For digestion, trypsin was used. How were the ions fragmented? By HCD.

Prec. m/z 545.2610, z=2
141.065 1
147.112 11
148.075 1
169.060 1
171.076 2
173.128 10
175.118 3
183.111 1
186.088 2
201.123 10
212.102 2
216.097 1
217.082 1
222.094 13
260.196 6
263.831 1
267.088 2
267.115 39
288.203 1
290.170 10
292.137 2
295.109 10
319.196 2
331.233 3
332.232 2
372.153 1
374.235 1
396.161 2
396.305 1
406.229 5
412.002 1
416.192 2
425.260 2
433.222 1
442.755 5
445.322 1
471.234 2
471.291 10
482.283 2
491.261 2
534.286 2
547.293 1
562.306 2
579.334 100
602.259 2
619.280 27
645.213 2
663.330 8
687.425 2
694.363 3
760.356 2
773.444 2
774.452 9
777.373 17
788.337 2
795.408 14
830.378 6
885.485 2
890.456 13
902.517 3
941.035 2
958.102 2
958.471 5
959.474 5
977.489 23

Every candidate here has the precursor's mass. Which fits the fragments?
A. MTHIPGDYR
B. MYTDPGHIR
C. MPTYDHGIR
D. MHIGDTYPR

B - MYTDPGHIR. How many b and y ions match? 2 for A, 11 for B, 4 for C and 2 for D.

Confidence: very strong
Matched peaks: 579.334 y5 | 267.115 a2 | 795.408 y7 | 295.109 b2 | 290.170 y5 2+ | 959.474 y8 isotope | 958.471 y8 | 175.118 y1 | 694.363 y6 | 482.283 y4 | 562.306 y5-NH3 | 292.137 int(PGH) | 425.260 y3 | 396.161 b3 | 288.203 y2 | 217.082 int(TD)
Further peaks fit a co-eluting peptide: ISLNEQSTAK (2+, m/z 545.79): 147.112 y1 | 201.123 b2 | 319.196 y3 | 406.229 y4 | 534.286 y5 | 663.330 y6 | 777.373 y7 | 890.456 y8 | 977.489 y9